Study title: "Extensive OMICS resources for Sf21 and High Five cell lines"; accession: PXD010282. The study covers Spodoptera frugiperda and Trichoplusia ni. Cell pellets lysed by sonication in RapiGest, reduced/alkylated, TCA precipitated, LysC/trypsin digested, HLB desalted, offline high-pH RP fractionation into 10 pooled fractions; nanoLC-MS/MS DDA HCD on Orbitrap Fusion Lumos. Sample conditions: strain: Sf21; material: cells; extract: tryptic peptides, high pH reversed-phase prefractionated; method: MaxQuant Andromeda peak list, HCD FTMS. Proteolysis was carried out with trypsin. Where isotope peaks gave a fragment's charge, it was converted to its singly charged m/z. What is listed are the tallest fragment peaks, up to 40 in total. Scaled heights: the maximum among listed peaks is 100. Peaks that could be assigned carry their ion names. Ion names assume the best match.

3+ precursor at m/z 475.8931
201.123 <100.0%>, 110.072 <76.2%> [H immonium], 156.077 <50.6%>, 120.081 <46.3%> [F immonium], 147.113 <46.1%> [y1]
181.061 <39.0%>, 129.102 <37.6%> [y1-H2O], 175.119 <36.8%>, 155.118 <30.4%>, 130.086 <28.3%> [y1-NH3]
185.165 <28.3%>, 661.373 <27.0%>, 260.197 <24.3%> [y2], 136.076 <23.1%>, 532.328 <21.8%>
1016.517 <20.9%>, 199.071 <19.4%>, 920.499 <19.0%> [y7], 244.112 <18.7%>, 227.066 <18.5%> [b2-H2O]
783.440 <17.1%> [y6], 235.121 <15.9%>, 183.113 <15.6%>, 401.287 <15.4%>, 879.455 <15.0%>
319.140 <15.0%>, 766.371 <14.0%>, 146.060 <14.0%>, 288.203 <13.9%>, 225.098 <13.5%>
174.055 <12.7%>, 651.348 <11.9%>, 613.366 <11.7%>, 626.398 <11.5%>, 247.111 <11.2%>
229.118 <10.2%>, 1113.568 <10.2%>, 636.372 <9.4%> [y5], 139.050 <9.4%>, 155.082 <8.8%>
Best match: EDSSSHFSW[Trp->Kynurenin]VLK (tentative)